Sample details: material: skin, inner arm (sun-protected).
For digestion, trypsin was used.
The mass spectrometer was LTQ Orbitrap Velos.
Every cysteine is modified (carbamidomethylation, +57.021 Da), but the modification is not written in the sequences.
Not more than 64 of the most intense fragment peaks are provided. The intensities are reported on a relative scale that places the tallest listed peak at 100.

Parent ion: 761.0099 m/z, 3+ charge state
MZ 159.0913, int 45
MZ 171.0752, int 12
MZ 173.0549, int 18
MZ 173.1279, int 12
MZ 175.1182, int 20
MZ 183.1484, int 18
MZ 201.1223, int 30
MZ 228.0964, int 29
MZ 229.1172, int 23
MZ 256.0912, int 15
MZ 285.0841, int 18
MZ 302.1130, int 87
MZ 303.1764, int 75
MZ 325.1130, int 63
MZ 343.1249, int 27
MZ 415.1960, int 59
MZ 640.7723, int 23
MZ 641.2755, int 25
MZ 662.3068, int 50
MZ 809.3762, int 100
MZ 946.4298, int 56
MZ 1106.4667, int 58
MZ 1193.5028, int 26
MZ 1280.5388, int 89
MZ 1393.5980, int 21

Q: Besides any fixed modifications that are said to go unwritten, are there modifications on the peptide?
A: No, there is none to report.

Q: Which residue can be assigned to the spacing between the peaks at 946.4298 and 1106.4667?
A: With a residue mass of 160.0306, cysteine (C) with carbamidomethylation matches the gap of 160.0369.

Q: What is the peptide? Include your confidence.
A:
* DGTSLWDLLSSCHFTEEQR 99%

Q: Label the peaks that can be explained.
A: imm W = 159.0913 | b2 = 173.0549 | internal SL-CO = 173.1279 | y1 = 175.1182 | internal SL = 201.1223 | internal DL = 229.1172 | b3-H2O = 256.0912 | internal WD = 302.1130 | y2 = 303.1764 | b4-H2O = 343.1249 | y3-NH3 = 415.1960 | y10(2+) = 640.7723 | y10(2+) isotope = 641.2755 | y5 = 662.3068 | y6 = 809.3762 | y7 = 946.4298 | y8 = 1106.4667 | y9 = 1193.5028 | y10 = 1280.5388 | y11 = 1393.5980

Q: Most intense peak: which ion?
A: m/z 809.3762 is y6: the last 6 residues (FTEEQR), charge 1+.

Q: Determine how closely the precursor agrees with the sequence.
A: Error -1.7 ppm vs. calculated m/z 761.0112.

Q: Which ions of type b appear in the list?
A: b2.

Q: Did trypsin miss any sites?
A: No missed cleavages.